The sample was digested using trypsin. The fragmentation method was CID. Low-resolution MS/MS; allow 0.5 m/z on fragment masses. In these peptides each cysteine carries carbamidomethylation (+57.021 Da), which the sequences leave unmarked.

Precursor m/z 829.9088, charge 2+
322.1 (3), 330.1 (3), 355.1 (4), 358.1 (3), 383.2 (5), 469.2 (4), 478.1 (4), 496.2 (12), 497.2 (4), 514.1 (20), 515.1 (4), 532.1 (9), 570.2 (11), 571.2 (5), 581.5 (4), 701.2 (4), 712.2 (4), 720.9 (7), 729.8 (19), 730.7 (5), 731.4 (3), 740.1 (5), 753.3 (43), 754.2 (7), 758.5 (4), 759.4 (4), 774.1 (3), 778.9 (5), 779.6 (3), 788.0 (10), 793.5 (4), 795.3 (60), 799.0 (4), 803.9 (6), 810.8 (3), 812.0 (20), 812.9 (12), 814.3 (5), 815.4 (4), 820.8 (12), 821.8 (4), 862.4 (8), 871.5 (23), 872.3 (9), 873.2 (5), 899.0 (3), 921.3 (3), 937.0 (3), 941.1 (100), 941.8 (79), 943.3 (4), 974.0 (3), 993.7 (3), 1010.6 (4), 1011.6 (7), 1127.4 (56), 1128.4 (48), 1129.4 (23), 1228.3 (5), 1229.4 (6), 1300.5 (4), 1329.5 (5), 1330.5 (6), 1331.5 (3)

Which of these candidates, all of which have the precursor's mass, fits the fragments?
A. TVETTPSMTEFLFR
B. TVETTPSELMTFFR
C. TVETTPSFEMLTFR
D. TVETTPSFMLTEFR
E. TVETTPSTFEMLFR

The answer is B.

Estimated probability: 99%
Peak labels:
- y2, 322.1
- y3, 469.2
- y4, 570.2
- y5, 701.2
- y6, 814.3
- y7, 943.3
- y9, 1127.4
- y11, 1329.5
- y12 2+, 729.8
- b3, 330.1
- b5, 532.1
- b5-H2O, 514.1
- precursor-H2O 2+, 820.8
- b5-H2O 13C, 515.1
- y4 13C, 571.2
- y9 13C, 1128.4